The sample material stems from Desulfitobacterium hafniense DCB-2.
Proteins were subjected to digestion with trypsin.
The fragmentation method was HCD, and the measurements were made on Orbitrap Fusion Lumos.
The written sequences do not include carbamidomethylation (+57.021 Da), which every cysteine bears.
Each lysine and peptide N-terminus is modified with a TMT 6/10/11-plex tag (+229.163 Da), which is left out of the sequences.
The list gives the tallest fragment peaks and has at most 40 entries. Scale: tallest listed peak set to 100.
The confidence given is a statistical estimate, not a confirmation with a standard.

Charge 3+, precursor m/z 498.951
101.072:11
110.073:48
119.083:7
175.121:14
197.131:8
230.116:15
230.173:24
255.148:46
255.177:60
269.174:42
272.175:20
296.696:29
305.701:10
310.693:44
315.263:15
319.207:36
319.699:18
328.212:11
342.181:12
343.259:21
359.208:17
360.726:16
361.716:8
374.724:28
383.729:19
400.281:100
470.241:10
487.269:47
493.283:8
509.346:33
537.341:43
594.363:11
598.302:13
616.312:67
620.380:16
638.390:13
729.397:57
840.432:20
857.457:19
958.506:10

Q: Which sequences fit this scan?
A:
1. IGHTQIEQSPR (near certain, 99%)

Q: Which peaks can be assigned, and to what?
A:
* 101.072 = immonium Q
* 110.073 = immonium H
* 175.121 = y1
* 230.116 = int(TQ)
* 230.173 = tag ion
* 255.148 = y2-NH3
* 269.174 = b3 2+
* 272.175 = y2
* 310.693 = b4-H2O 2+
* 315.263 = a1
* 319.699 = b4 2+
* 342.181 = y3-NH3
* 343.259 = b1
* 359.208 = y3
* 374.724 = b5-H2O 2+
* 383.729 = b5 2+
* 400.281 = b2
* 470.241 = y4-NH3
* 487.269 = y4
* 509.346 = a3
* 537.341 = b3
* 598.302 = y5-H2O
* 616.312 = y5
* 620.380 = b4-H2O
* 638.390 = b4
* 729.397 = y6
* 840.432 = y7-NH3
* 857.457 = y7
* 958.506 = y8

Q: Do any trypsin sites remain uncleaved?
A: Zero.

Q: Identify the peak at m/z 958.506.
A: The peak at m/z 958.506 belongs to y8, i.e. the last 8 residues (TQIEQSPR), charge 1+.

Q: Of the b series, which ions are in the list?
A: b1, b2, b3, b4 and b5.

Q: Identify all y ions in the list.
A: y1, y2, y3, y4, y5, y6, y7 and y8.